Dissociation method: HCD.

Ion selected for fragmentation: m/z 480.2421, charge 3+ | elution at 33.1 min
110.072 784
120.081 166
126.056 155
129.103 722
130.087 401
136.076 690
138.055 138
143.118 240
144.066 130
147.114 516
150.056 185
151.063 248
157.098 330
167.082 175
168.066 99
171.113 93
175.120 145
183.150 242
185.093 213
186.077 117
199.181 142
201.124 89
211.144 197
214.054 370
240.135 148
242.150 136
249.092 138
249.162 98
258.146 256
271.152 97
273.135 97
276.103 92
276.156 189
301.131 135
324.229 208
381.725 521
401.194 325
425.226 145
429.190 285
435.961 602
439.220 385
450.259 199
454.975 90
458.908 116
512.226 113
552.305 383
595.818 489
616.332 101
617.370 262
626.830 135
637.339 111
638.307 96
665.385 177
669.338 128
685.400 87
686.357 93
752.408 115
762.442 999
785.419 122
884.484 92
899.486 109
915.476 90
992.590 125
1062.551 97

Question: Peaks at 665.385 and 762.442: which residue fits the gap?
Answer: They sit 97.057 apart, and that matches proline (P) (residue mass 97.053).

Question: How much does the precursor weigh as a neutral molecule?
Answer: The calculation (m/z − 1.00728) × 3 returns 1437.704 Da.

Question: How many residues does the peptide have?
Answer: Residues: 12.

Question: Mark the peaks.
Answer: 110.072 immonium H, 129.103 y1-H2O, 130.087 y1-NH3, 136.076 immonium Y, 147.114 y1, 183.150 internal PL-CO, 185.093 b2-CH4SO, 211.144 internal PL, 249.092 b2, 258.146 y2-H2O, 273.135 internal YH-CO, 276.103 internal M[+15.9949]GA, 276.156 y2, 301.131 internal YH, 324.229 internal PLL, 381.725 y6^2, 429.190 internal GAYH, 439.220 y3, 450.259 y7^2, 458.908 precursor-CH4SO^3, 552.305 y4, 595.818 y10^2, 616.332 internal PLLYE, 637.339 y11-CH4SO^2, 665.385 y5, 669.338 y11^2, 762.442 y6, 1062.551 y8

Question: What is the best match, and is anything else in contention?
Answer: TM[+15.9949]GAYHPLLYEK (very strong)

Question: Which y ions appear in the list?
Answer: y1, y2, y3, y4, y5, y6, y7, y8, y10 and y11.

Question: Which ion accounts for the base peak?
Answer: m/z 762.442 represents y6, namely the last 6 residues (PLLYEK), charge 1+.

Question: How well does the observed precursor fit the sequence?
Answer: The theoretical value, m/z 480.2394, yields a relative error of +5.7 ppm.

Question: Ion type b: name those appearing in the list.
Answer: b2.